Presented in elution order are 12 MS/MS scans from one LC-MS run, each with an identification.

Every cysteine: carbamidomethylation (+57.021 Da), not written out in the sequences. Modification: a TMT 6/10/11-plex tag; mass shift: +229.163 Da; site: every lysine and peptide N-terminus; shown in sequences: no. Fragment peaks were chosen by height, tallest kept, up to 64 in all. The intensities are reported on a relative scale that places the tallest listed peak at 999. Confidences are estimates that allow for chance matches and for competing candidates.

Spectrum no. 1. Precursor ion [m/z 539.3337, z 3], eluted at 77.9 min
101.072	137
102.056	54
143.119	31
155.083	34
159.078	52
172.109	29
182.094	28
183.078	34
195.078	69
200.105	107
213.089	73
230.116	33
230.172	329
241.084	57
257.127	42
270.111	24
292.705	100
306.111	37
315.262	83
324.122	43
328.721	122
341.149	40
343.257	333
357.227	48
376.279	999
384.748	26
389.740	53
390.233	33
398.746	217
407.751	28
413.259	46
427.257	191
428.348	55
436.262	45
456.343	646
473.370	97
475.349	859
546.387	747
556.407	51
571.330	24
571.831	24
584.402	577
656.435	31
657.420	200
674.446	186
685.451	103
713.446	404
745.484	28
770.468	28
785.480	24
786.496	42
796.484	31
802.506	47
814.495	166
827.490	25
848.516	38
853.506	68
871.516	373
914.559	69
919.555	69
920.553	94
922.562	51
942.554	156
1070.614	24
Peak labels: 376.279 y1, 475.349 y2, 546.387 y3, 674.446 y4, 745.484 y5, 802.506 y6, 343.257 b1, 456.343 b2, 584.402 b3, 713.446 b4, 814.495 b5, 871.516 b6, 942.554 b7, 1070.614 b8, 656.435 y4-H2O, 657.420 y4-NH3, 785.480 y6-NH3, 571.831 y9-H2O^2, 796.484 b5-H2O, 853.506 b6-H2O, 315.262 a1, 428.348 a2, 556.407 a3, 685.451 a4, 786.496 a5, 914.559 a7, 159.078 int. TG, 172.109 int. AQ-CO, 200.105 int. AQ, 230.116 int. TGA, 257.127 int. GAQ, 101.072 imm(Q), 102.056 imm(E), 230.172 tag ion
Leading candidate: LIQETGAQAVK
Conf.: 99%
Modifications: only the fixed ones
Theoretical neutral mass: 1614.9711 Da
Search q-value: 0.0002
Precursor neutral mass: 1614.979 Da
Residues whose order the peaks leave open: none

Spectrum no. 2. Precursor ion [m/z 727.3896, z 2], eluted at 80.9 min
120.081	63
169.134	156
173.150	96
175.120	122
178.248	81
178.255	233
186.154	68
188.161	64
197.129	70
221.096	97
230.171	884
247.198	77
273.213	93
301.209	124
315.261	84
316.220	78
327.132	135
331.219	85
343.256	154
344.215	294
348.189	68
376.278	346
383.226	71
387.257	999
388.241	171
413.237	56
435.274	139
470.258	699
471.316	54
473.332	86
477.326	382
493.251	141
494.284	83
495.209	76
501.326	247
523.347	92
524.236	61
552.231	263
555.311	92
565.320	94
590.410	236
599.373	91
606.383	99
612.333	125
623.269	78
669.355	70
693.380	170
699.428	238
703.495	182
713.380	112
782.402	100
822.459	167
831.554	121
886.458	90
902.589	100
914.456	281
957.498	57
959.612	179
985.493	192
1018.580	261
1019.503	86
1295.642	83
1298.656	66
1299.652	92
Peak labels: 175.120 y1, 435.274 y3, 331.219 b1, 494.284 b2, 565.320 b3, 693.380 b4, 1019.503 b7, 886.458 b6-H2O, 120.081 imm(F), 230.171 tag ion
Leading candidate: TYAQPNDLFR
Conf.: 90%
Modifications: only the fixed ones
Theoretical neutral mass: 1452.7564 Da
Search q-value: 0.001
Precursor neutral mass: 1452.765 Da
Residues whose order the peaks leave open: P5-D7, L8-F9

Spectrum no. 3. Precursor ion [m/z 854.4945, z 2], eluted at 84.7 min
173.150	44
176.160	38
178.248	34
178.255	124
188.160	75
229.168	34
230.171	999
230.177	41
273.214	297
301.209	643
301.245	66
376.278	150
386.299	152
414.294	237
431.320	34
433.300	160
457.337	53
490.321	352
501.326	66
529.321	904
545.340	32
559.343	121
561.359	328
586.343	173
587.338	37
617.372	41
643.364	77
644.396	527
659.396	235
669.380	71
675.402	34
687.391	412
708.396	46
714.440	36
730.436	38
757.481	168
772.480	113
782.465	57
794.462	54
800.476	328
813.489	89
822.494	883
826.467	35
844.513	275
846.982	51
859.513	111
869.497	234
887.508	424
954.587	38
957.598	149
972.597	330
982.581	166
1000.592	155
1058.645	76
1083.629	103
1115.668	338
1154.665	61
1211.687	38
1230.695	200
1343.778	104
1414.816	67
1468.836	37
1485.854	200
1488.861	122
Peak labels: 376.278 y1, 433.300 y2, 490.321 y3, 561.359 y4, 708.396 y5, 301.209 b1, 414.294 b2, 529.321 b3, 586.343 b4, 687.391 b5, 800.476 b6, 887.508 b7, 1000.592 b8, 644.396 y5-CH4SO, 757.481 y6-CH4SO, 844.513 y7-CH4SO, 957.598 y8-CH4SO, 1058.645 y9-CH4SO, 1115.668 y10-CH4SO, 1230.695 y11-CH4SO, 1343.778 y12-CH4SO, 669.380 b5-H2O, 782.465 b6-H2O, 869.497 b7-H2O, 982.581 b8-H2O, 1083.629 b9-CH4SO, 1154.665 b10-CH4SO, 1211.687 b11-CH4SO, 273.214 a1, 386.299 a2, 501.326 a3, 659.396 a5, 772.480 a6, 859.513 a7, 972.597 a8, 822.494 parent-CH4SO^2, 230.171 tag ion
Leading candidate: AIDGTLSIM(+15.99)AGGK
Conf.: 99%
Modifications: oxidation on M9
Theoretical neutral mass: 1706.9643 Da
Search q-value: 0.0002
Precursor neutral mass: 1706.974 Da
Residues whose order the peaks leave open: none

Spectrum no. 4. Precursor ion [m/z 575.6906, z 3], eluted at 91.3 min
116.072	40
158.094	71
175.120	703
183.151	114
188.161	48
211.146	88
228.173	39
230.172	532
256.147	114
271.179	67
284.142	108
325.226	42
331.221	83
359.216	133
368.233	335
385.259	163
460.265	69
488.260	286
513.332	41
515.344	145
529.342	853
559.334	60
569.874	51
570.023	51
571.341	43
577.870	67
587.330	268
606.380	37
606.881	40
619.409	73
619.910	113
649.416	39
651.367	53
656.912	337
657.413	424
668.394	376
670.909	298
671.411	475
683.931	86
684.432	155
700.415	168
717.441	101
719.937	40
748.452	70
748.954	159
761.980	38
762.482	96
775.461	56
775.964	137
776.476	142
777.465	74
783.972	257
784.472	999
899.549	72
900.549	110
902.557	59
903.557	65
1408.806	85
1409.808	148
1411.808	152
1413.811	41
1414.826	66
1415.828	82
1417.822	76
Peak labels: 175.120 y1, 385.259 y3, 571.341 y4, 668.394 y5, 513.332 y6^2, 569.874 y7^2, 619.409 y8^2, 683.931 y9^2, 359.216 b1, 488.260 b2, 587.330 b3, 700.415 b4, 529.342 b5^2, 577.870 b6^2, 670.909 b7^2, 158.094 y1-NH3, 271.179 y2-NH3, 368.233 y3-NH3, 651.367 y5-NH3, 331.221 a1, 460.265 a2, 559.334 a3, 183.151 int. PL-CO, 211.146 int. PL, 256.147 int. PW-CO, 284.142 int. PW, 230.172 tag ion, 671.411 b7^2 iso1
Leading candidate: EEVLKPWPLR
Conf.: 99%
Modifications: only the fixed ones
Theoretical neutral mass: 1724.0391 Da
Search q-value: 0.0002
Precursor neutral mass: 1724.050 Da
Residues whose order the peaks leave open: P8-L9

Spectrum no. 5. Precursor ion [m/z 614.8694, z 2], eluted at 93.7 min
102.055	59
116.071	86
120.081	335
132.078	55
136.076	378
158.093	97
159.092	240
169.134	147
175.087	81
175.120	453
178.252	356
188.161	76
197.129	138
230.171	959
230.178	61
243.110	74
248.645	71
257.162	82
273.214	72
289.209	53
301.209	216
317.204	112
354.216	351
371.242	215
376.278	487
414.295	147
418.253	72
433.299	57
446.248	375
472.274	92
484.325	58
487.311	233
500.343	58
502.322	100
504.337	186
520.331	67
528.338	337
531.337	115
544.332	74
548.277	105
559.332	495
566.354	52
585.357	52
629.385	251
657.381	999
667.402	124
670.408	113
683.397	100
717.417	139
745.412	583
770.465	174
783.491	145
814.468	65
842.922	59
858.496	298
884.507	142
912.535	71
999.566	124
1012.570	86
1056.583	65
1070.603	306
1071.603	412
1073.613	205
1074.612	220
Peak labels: 175.120 y1, 371.242 y3, 484.325 y4, 670.408 y5, 783.491 y6, 912.535 y7, 317.204 b1, 446.248 b2, 559.332 b3, 745.412 b4, 858.496 b5, 158.093 y1-NH3, 257.162 y2-NH3, 354.216 y3-NH3, 289.209 a1, 418.253 a2, 531.337 a3, 717.417 a4, 102.055 imm(E), 159.092 imm(W), 230.171 tag ion
Leading candidate: SEIWIPVR
Conf.: 99%
Modifications: only the fixed ones
Theoretical neutral mass: 1227.7178 Da
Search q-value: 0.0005
Precursor neutral mass: 1227.724 Da
Residues whose order the peaks leave open: P6-V7

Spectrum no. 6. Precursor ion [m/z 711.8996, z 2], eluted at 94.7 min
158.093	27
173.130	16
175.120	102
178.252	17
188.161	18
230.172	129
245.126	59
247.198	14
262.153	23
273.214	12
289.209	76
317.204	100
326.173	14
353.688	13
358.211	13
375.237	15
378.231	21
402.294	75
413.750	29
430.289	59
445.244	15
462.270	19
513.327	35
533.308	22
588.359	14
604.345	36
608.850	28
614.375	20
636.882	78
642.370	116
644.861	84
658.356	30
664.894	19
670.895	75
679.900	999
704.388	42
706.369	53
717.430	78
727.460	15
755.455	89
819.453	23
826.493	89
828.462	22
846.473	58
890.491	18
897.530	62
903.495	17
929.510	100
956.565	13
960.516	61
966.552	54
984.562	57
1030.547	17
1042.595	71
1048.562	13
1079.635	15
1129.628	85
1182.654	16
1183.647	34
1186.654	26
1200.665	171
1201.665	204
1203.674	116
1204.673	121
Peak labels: 175.120 y1, 262.153 y2, 375.237 y3, 462.270 y4, 533.308 y5, 604.345 y6, 717.430 y7, 846.473 y8, 317.204 b1, 430.289 b2, 706.369 b4, 819.453 b5, 890.491 b6, 1048.562 b8, 158.093 y1-NH3, 245.126 y2-NH3, 358.211 y3-NH3, 445.244 y4-NH3, 828.462 y8-H2O, 929.510 y9-CH4SO, 1042.595 y10-CH4SO, 513.327 b3-CH4SO, 642.370 b4-CH4SO, 755.455 b5-CH4SO, 826.493 b6-CH4SO, 897.530 b7-CH4SO, 984.562 b8-CH4SO, 1030.547 b8-H2O, 289.209 a1, 402.294 a2, 679.900 parent-CH4SO^2, 230.172 tag ion
Leading candidate: SLM(+15.99)ELAASISR
Conf.: 99%
Modifications: oxidation on M3
Theoretical neutral mass: 1421.7751 Da
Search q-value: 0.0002
Precursor neutral mass: 1421.785 Da
Residues whose order the peaks leave open: none

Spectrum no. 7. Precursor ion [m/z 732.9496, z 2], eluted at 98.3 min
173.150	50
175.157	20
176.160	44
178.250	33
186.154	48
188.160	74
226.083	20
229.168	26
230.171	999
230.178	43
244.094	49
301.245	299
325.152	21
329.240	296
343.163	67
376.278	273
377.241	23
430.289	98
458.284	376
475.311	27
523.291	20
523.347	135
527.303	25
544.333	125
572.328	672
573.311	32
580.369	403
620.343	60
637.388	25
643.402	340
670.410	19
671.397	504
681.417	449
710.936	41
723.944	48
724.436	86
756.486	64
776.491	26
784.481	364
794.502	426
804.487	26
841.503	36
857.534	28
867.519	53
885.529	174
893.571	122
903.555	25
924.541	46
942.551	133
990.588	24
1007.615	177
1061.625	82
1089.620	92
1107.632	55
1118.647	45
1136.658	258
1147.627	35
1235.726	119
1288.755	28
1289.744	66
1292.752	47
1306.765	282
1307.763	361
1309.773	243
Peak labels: 376.278 y1, 523.347 y2, 580.369 y3, 681.417 y4, 794.502 y5, 893.571 y6, 1007.615 y7, 1136.658 y8, 329.240 b1, 458.284 b2, 572.328 b3, 671.397 b4, 784.481 b5, 885.529 b6, 942.551 b7, 1089.620 b8, 776.491 y5-H2O, 990.588 y7-NH3, 1118.647 y8-H2O, 867.519 b6-H2O, 924.541 b7-H2O, 301.245 a1, 430.289 a2, 544.333 a3, 643.402 a4, 756.486 a5, 857.534 a6, 1061.625 a8, 723.944 parent-H2O^2, 724.436 parent-NH3^2, 226.083 int. EN-H2O, 244.094 int. EN, 325.152 int. ENV-H2O, 343.163 int. ENV, 230.171 tag ion
Leading candidate: VENVLTGFK
Conf.: 99%
Modifications: only the fixed ones
Theoretical neutral mass: 1463.8754 Da
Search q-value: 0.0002
Precursor neutral mass: 1463.885 Da
Residues whose order the peaks leave open: none

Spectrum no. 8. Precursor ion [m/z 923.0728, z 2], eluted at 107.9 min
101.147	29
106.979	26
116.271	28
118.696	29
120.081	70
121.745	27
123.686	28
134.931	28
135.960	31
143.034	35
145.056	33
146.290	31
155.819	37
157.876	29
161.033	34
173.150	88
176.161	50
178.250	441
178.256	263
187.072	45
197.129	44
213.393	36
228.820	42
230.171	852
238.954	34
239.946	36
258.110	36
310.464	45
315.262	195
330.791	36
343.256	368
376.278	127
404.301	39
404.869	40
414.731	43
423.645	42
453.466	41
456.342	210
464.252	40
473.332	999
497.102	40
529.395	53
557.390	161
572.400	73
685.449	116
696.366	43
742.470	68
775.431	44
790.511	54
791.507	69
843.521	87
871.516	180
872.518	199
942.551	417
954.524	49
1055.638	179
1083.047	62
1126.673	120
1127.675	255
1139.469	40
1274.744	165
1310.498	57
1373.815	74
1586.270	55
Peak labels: 376.278 y1, 473.332 y2, 572.400 y3, 790.511 y5, 343.256 b1, 456.342 b2, 557.390 b3, 685.449 b4, 742.470 b5, 871.516 b6, 942.551 b7, 1055.638 b8, 1126.673 b9, 315.262 a1, 529.395 a3, 843.521 a6, 187.072 int. GE, 197.129 int. VP, 258.110 int. GEA, 120.081 imm(F), 230.171 tag ion, 872.518 b6 iso1
Leading candidate: ILTQGEAIAFVPK
Conf.: 99%
Modifications: only the fixed ones
Theoretical neutral mass: 1844.1177 Da
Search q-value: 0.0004
Precursor neutral mass: 1844.131 Da
Residues whose order the peaks leave open: none

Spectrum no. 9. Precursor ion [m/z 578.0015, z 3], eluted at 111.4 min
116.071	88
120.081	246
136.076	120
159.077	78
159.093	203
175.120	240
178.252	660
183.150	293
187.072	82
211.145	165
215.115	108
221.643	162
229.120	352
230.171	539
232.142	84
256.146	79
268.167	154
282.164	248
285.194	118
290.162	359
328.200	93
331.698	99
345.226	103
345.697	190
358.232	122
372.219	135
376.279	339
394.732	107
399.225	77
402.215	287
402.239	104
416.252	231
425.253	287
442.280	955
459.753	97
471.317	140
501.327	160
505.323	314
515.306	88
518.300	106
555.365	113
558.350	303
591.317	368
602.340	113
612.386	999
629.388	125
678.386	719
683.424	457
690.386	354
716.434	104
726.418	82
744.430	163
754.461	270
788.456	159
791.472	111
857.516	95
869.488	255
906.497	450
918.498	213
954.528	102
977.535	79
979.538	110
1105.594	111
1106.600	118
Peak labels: 376.279 y1, 505.323 y2, 788.456 y4, 394.732 y4^2, 358.232 b1, 471.317 b2, 558.350 b3, 744.430 b4, 857.516 b5, 726.418 b4-H2O, 716.434 a4, 159.093 imm(W), 230.171 tag ion
Leading candidate: QLSWLSPWEK
Conf.: 90%
Modifications: only the fixed ones
Theoretical neutral mass: 1730.9761 Da
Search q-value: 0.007
Precursor neutral mass: 1730.983 Da
Residues whose order the peaks leave open: P7-W8

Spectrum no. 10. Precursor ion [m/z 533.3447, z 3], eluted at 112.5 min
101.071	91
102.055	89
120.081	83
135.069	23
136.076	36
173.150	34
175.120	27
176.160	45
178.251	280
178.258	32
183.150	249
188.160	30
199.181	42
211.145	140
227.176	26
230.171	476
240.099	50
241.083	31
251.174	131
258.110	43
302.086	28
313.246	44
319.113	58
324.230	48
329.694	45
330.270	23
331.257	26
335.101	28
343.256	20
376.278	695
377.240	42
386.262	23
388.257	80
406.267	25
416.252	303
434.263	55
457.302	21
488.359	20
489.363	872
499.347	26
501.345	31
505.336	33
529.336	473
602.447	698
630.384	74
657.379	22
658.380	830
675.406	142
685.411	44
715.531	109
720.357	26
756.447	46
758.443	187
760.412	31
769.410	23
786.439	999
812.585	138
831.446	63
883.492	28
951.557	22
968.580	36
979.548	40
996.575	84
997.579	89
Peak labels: 376.278 y1, 489.363 y2, 602.447 y3, 715.531 y4, 812.585 y5, 416.252 b1, 529.336 b2, 658.380 b3, 786.439 b4, 883.492 b5, 996.575 b6, 769.410 b4-NH3, 979.548 b6-NH3, 388.257 a1, 501.345 a2, 630.384 a3, 758.443 a4, 968.580 a6, 183.150 int. PL-CO, 199.181 int. LL-CO, 211.145 int. PL, 227.176 int. LL, 240.099 int. EQ-H2O, 258.110 int. EQ, 324.230 int. PLL, 101.071 imm(Q), 102.055 imm(E), 230.171 tag ion, 997.579 b6 iso1
Leading candidate: WIEQPLLLK
Conf.: 99%
Modifications: only the fixed ones
Theoretical neutral mass: 1597.0009 Da
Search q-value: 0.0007
Precursor neutral mass: 1597.012 Da
Residues whose order the peaks leave open: none

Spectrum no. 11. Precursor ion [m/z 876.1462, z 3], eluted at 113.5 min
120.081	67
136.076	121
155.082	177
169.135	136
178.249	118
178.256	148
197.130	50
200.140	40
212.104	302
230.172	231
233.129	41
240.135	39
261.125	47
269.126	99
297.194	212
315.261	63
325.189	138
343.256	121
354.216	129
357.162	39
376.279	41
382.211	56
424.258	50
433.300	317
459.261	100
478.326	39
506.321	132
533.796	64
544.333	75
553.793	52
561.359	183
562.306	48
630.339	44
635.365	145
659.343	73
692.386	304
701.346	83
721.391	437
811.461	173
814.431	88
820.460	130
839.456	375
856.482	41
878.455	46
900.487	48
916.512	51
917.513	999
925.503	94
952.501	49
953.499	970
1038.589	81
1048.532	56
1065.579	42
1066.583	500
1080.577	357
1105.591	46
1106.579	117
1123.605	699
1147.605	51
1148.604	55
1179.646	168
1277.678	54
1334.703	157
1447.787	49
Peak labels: 376.279 y1, 433.300 y2, 561.359 y3, 721.391 y4, 820.460 y5, 917.513 y6, 459.261 y6^2, 1080.577 y7, 1179.646 y8, 343.256 b1, 506.321 b2, 635.365 b3, 692.386 b4, 839.456 b5, 953.499 b6, 1066.583 b7, 1123.605 b8, 1277.678 b10, 1334.703 b11, 1447.787 b12, 544.333 y3-NH3, 900.487 y6-NH3, 1105.591 b8-H2O, 1106.579 b8-NH3, 315.261 a1, 478.326 a2, 811.461 a5, 925.503 a6, 1038.589 a7, 155.082 int. GP, 169.135 int. PV-CO, 197.130 int. PV, 212.104 int. GPG, 233.129 int. YP-CO, 261.125 int. YP, 269.126 int. GPGG, 325.189 int. LGPG, 357.162 int. PVC, 382.211 int. NLGP, 424.258 int. PGGIV, 120.081 imm(F), 136.076 imm(Y), 230.172 tag ion
Leading candidate: LYEGFNLGPGGIVYPVCQGK
Conf.: 99%
Modifications: only the fixed ones
Theoretical neutral mass: 2625.4031 Da
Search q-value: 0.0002
Precursor neutral mass: 2625.417 Da
Residues whose order the peaks leave open: P9-G10

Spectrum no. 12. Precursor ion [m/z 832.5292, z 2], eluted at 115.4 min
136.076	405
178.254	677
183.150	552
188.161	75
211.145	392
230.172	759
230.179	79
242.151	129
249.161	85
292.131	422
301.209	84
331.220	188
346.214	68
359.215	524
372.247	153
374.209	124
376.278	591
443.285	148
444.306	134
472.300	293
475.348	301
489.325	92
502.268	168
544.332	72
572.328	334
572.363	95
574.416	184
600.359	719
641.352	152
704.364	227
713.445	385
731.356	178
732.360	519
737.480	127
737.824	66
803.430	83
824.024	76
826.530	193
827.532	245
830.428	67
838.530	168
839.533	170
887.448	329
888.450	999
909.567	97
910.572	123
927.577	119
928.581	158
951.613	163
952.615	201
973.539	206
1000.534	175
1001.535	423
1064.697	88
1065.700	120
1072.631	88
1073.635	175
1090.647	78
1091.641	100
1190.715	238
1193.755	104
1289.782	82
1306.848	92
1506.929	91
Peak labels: 376.278 y1, 475.348 y2, 574.416 y3, 737.480 y4, 838.530 y5, 951.613 y6, 1064.697 y7, 359.215 b1, 472.300 b2, 600.359 b3, 713.445 b4, 826.530 b5, 927.577 b6, 1090.647 b7, 909.567 b6-H2O, 1072.631 b7-H2O, 331.220 a1, 444.306 a2, 572.363 a3, 136.076 imm(Y), 230.172 tag ion, 839.533 y5 iso1, 1091.641 b7 iso1
Leading candidate: ELQILTYVVK
Conf.: 99%
Modifications: only the fixed ones
Theoretical neutral mass: 1663.0326 Da
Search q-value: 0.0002
Precursor neutral mass: 1663.044 Da
Residues whose order the peaks leave open: none

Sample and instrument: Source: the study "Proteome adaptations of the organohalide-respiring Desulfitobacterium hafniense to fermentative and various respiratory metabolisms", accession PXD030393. Organism of origin: Desulfitobacterium hafniense DCB-2. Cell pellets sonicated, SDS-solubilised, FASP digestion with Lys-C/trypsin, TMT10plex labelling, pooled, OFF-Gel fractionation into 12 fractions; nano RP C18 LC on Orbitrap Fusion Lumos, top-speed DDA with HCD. Cleaved with trypsin. Spectra from Orbitrap Fusion Lumos, fragmentation method HCD.